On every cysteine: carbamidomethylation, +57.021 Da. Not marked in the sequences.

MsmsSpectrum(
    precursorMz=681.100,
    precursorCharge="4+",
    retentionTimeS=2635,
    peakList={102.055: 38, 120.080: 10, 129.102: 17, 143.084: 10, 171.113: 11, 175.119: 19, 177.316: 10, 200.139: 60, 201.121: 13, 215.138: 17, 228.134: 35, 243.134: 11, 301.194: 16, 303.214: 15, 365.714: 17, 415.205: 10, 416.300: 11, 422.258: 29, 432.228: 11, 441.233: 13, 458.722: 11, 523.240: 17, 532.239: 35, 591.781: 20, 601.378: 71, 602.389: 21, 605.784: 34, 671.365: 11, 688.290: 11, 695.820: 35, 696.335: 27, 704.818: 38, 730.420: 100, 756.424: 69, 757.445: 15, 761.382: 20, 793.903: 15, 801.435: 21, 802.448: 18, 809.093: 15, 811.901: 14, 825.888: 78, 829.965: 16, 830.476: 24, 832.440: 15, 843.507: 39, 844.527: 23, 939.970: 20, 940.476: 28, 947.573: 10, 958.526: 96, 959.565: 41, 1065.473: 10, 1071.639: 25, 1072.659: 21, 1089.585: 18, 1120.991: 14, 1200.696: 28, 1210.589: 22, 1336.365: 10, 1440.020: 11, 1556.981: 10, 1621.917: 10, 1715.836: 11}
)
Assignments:
102.055 → E immonium
120.080 → F immonium
175.119 → y1
200.139 → a2
215.138 → int. TL
228.134 → b2
243.134 → int. LE
301.194 → y5^2
303.214 → y2
365.714 → y6^2
415.205 → b7^2
416.300 → y3
422.258 → y7^2
441.233 → int. PTLE
458.722 → b8^2
523.240 → b9-H2O^2
532.239 → b9^2
601.378 → y5
605.784 → b10^2
695.820 → b12-H2O^2
704.818 → b12^2
730.420 → y6
756.424 → y13^2
825.888 → b14^2
829.965 → y14^2
843.507 → y7
958.526 → y8
Peptide call: NLAHQHQSM[Oxidation]FPTLEIDIEGQLKR [secure]
Modifications: oxidation on M9
Share of listed intensity explained: 60%
Bonds covered: 14 of 22
Taxon: Homo sapiens

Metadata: The sample derives from Homo sapiens. Enzyme: trypsin. Fragmentation mode: HCD.